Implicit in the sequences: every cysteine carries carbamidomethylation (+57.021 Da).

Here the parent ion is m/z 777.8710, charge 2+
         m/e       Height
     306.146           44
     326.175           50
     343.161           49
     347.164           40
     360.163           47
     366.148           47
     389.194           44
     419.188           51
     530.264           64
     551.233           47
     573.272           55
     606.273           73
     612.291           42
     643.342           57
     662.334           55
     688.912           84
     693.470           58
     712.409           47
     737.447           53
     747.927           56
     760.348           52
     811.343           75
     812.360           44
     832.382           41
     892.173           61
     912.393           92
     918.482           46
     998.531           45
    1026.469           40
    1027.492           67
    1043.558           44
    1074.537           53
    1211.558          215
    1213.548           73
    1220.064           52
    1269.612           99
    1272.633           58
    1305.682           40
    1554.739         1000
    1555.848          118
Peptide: K[hydroxyisobutyryl]EWLTNFMEDR
Probability correct: 0.90
Next best: none in contention
PTMs: hydroxyisobutyrylation on K1
Monoisotopic mass: 1553.7184 Da
Peak annotations:
419.188	y3+
811.343	y6+
912.393	y7+
1211.558	y9+
606.273	y9++
530.264	b3+
643.342	b4+
326.175	b2-H2O+
1554.739	precursor+

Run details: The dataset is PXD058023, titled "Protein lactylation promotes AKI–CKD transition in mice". Organism(s): Mus musculus. Experimental condition: material: kidney. Protein cleavage by trypsin. The mass spectrometer was timsTOF Pro. Where isotope peaks gave a fragment's charge, it was converted to its singly charged m/z.